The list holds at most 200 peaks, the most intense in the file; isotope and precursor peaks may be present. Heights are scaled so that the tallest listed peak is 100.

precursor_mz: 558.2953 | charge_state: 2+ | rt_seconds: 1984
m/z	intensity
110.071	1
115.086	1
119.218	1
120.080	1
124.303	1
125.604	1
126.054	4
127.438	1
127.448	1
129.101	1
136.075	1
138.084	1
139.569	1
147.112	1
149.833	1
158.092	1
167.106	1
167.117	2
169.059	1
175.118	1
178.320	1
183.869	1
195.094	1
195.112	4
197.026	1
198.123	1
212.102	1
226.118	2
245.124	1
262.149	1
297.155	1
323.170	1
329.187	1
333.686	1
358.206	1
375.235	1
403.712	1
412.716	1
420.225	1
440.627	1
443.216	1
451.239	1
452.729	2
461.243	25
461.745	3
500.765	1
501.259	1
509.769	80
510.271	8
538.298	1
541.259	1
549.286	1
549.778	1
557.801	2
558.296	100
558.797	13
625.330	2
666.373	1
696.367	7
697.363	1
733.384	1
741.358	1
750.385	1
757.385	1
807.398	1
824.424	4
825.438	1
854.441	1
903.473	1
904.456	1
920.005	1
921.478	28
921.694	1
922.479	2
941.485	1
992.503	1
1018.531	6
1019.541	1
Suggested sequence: PPPQASYLSR (0.99)
Formula: C50H78N14O15
Calculated mass: 1114.5771 Da
Intensity explained: 95%
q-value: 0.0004
Observed mass: 1114.576 Da
Fragment annotation: 175.12 y1, 262.15 y2, 375.24 y3, 538.30 y4, 625.33 y5, 696.37 y6, 824.42 y7, 412.72 y7^2, 921.48 y8, 461.24 y8^2, 1018.53 y9, 509.77 y9^2, 195.11 b2, 420.23 b4, 741.36 b7, 854.44 b8, 158.09 y1-NH3, 245.12 y2-NH3, 358.21 y3-NH3, 807.40 y7-NH3, 403.71 y7-H2O^2, 903.47 y8-H2O, 904.46 y8-NH3, 452.73 y8-NH3^2, 500.77 y9-H2O^2, 501.26 y9-NH3^2, 167.12 a2, 549.29 precursor-H2O^2, 549.78 precursor-NH3^2, 558.30 precursor^2, 198.12 PQ-CO internal, 226.12 PQ internal, 297.16 PQA internal, 323.17 PPQ internal, 136.08 immonium Y, 461.75 y8^2 iso1, 510.27 y9^2 iso1, 558.80 precursor^2 iso1, 922.48 y8 iso1, 1019.54 y9 iso1

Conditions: Species in the dataset: Yarrowia lipolytica and Rhodotorula toruloides. Conditions of this sample: strain: IFO0880; material: cells; method: label-free data-dependent acquisition, Orbitrap Fusion Lumos. Proteins were cut into peptides with trypsin. Fragmentation technique: HCD.